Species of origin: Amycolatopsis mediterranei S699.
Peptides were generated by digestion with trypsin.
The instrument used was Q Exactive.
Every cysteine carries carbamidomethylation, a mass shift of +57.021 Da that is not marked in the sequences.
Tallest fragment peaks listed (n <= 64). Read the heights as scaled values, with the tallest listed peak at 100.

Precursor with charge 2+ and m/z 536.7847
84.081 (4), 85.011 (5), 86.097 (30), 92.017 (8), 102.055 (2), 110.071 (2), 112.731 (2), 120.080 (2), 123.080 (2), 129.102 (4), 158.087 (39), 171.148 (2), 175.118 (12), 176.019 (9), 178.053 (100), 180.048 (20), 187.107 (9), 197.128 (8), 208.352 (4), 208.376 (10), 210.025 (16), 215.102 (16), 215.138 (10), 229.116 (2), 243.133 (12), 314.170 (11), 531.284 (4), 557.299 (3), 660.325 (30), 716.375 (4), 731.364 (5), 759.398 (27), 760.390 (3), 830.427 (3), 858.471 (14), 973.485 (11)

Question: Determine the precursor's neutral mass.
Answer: Computed: 1071.555 Da. Method: (m/z − 1.00728) × 2.

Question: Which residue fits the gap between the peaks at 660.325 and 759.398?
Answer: The gap equals 99.073 and corresponds to valine (V), which has a residue mass of 99.068.

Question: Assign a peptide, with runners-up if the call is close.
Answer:
#1 VDVVEQLDR, firm

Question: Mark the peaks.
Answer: 86.097 imm. L/I, 660.325 y5, 759.398 y6, 215.102 b2, 858.471 y7, 175.118 y1, 973.485 y8, 314.170 b3, 187.107 a2, 531.284 y4, 102.055 imm. E

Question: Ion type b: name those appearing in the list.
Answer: b2 and b3.